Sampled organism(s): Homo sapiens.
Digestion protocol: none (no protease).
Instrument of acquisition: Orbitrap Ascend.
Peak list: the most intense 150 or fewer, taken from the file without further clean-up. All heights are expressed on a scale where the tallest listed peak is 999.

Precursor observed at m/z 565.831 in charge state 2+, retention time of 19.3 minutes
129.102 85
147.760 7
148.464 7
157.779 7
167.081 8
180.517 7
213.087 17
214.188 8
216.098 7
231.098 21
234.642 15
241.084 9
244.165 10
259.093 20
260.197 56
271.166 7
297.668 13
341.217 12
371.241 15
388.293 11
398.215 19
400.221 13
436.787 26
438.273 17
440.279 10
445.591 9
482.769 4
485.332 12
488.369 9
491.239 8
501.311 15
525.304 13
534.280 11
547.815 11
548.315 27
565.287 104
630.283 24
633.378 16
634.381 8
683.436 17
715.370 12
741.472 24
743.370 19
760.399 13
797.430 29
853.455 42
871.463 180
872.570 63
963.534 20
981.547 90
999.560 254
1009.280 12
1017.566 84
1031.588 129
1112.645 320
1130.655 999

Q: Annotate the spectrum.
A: 260.20 y2, 388.29 y3, 872.57 y7, 436.79 y7^2+, 501.31 y8^2+, 259.09 b2, 630.28 b5, 743.37 b6, 871.46 b7, 999.56 b8, 241.08 b2-H2O, 853.46 b7-H2O, 981.55 b8-H2O, 231.10 a2, 715.37 a6, 1130.66 prec

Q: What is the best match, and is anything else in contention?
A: EESQRIKKL 0.99

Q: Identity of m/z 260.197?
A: It is y2 at m/z 260.197: the last 2 residues (KL), charge 1+.